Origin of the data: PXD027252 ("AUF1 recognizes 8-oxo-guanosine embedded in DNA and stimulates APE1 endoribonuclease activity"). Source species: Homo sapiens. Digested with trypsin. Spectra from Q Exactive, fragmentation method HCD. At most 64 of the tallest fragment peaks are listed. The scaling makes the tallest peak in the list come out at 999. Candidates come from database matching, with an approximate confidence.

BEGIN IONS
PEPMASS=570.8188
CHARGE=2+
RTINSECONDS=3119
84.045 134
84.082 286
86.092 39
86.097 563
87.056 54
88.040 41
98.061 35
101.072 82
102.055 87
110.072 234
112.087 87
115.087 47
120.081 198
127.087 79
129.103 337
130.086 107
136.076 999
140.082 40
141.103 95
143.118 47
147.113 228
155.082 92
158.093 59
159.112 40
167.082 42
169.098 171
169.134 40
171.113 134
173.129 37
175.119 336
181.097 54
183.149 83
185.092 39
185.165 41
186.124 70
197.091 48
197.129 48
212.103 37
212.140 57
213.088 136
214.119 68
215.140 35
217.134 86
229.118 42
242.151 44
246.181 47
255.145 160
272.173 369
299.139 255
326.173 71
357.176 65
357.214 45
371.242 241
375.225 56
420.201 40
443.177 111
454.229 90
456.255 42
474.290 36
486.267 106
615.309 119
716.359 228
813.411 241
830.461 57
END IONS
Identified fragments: 175.12 is y1 +R | 486.27 is y4 +PVD | 615.31 is y5 +E | 716.36 is y6 +T | 813.41 is y7 +P | 215.14 is b2 +TL | 158.09 is y1-NH3 | 197.13 is b2-H2O | 326.17 is internal EPV | 84.05 is Imm-E-H2O | 86.10 is Imm-L/I | 88.04 is Imm-D | 102.06 is Imm-E | 112.09 is Imm-R-NH3
Leading candidate: TLIPTEPVDR
Assignment confidence: 95%
Elemental formula: C50H85N13O17
Monoisotopic mass: 1139.6186 Da
Share of listed intensity explained: 27%
Backbone bonds with an ion: 6 of 9
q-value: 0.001
Protein: Transcription factor 15 (TCF15, Q12870)
Protein's organism: Homo sapiens
Order not fixed by the main ion series: T1-L2, P7-D9